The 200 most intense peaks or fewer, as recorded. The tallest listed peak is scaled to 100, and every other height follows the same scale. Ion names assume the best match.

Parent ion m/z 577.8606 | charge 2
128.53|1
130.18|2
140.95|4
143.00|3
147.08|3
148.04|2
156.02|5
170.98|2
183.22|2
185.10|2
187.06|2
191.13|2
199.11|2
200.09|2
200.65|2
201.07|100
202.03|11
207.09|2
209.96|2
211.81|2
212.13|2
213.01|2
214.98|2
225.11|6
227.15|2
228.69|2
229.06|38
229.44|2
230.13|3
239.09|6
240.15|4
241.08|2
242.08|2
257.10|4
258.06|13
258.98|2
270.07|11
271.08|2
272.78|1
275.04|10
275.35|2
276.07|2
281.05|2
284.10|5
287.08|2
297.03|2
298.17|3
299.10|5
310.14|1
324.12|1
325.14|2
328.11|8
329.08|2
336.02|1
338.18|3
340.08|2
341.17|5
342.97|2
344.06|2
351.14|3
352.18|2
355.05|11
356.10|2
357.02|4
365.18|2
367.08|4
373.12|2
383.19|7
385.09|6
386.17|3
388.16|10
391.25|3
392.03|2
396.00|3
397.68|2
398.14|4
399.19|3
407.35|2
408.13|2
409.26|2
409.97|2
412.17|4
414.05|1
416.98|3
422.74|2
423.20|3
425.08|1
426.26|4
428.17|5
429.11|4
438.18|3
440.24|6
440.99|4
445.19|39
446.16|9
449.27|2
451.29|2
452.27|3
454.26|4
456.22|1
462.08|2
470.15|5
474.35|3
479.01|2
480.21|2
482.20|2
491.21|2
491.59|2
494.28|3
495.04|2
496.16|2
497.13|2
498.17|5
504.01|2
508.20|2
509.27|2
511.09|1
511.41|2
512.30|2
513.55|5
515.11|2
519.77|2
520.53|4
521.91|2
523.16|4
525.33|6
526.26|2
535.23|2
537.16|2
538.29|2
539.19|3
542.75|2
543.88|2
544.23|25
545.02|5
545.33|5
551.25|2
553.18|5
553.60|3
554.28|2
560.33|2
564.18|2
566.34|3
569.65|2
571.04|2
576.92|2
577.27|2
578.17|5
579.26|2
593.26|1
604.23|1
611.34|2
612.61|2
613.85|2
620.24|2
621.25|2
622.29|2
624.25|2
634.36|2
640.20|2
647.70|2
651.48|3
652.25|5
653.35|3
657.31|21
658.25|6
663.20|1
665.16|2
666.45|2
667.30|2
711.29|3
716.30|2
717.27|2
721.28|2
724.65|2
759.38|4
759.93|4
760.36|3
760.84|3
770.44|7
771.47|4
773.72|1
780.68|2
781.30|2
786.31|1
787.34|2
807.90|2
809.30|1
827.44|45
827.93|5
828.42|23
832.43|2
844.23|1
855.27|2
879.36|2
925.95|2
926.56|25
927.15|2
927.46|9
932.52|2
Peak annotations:
mz,ion
201.07,a2+
827.44,y8+
445.19,y4+
229.06,b2+
544.23,y5+
926.56,y9+
657.31,y6+
258.06,y2-NH3+
275.04,y2+
388.16,y3+
446.16,y4+ isotope
328.11,b3+
770.44,y7+
385.09,b4+
658.25,y6+ isotope
428.17,y4-NH3+
498.17,b5+
257.10,y2-H2O+
771.47,y7+ isotope
367.08,b4-H2O+
147.08,y1+
611.34,b6+
Shortlist: {"DIVGLLVGLQK": 0.99}
Mods: none | Molecular formula: C53H95N13O15 | Calculated monoisotopic mass: 1153.7071 Da | Precursor mass error: -0.4 ppm | Intensity explained: 44% | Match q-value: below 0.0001 | Protein match: Holliday junction branch migration complex subunit RuvB (ruvB, Q115Z7) | Taxon: Trichodesmium erythraeum | Order taken from the database: D1-I2

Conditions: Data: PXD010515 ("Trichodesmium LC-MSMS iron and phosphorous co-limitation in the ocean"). The sample originates from Trichodesmium erythraeum IMS101. The sample: strain: IMS101. Digestion of the proteins employed trypsin. For these measurements the instrument was Orbitrap Fusion. MS2 resolution: low (0.5 m/z tolerance).